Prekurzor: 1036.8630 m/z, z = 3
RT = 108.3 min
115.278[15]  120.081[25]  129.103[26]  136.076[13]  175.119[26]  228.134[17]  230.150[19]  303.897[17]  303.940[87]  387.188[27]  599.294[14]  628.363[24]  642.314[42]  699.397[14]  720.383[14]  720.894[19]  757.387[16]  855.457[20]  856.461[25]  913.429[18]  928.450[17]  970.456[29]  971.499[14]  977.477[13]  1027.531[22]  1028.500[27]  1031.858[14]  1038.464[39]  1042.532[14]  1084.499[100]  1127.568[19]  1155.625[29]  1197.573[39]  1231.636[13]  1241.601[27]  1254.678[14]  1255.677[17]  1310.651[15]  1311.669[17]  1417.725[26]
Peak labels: 175.12 is y1+; 642.31 is y5+; 913.43 is y8+; 970.46 is y9+; 1084.50 is y11+; 1197.57 is y12+; 599.29 is y12++; 1310.65 is y13+; 977.48 is y20++; 387.19 is b4+; 628.36 is b6+; 856.46 is b8+; 971.50 is b9+; 1042.53 is b10+; 1155.63 is b11+; 1254.68 is b12+; 720.38 is b14++; 228.13 is internal LGG; 230.15 is internal TK; 1255.68 is b12+ 13C
Proposed peptide: GDITKLEVDAIVNAANSSLLGGGGVDGC[+57.0215]IHR
Reliability: 99%
Monoisotopic mass: 3107.5670 Da | Mass error: +0.1 ppm | Explained intensity: 52% | Backbone bonds with an ion: 15 of 30 | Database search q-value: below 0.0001 | Protein: ADP-ribose glycohydrolase MACROD1 (Macrod1, Q922B1) | Observed mass: 3107.567 Da | Order taken from the database: G1-T4, K5-L6, E7-V8, N13-A14, A15-S18, G24-D26, G27-H30

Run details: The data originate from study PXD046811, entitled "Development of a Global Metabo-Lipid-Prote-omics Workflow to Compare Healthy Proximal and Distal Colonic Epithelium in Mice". The biological material was derived from Mus musculus. The peptides come from proteins digested with trypsin. Acquisition: HCD on Q Exactive HF-X.